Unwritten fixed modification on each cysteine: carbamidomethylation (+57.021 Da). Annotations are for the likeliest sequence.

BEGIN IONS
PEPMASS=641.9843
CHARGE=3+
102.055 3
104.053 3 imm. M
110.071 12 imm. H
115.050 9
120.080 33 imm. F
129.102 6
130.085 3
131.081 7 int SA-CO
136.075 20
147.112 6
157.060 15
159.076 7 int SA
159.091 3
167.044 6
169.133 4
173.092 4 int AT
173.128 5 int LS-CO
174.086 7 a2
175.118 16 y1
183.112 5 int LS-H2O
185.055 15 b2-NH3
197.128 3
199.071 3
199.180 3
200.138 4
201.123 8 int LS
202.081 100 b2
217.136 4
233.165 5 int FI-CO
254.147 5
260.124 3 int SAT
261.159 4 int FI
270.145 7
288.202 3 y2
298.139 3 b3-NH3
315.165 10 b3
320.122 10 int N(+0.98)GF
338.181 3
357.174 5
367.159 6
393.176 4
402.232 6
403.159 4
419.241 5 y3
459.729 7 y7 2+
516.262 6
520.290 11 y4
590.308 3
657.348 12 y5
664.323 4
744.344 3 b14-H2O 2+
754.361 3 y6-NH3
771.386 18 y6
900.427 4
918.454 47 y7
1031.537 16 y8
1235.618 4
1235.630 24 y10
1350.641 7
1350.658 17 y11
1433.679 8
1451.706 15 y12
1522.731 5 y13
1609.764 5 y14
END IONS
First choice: SNLSATN(+0.98)GFIFNHTMLR
Assignment confidence: almost certain, 99%
Modified residues: deamidation on N7 | Molecular formula: C84H130N24O26S | Precursor mass error: +0.1 ppm | Explained intensity: 73% | Bond coverage: 14 of 16 | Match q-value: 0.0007 | Order not shown by the fragments: S1-N2, G8-F9

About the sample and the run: Proteolysis: trypsin. Spectra from Q Exactive. Fragment m/z values are singly charged equivalents where a charge could be assigned, and as recorded otherwise.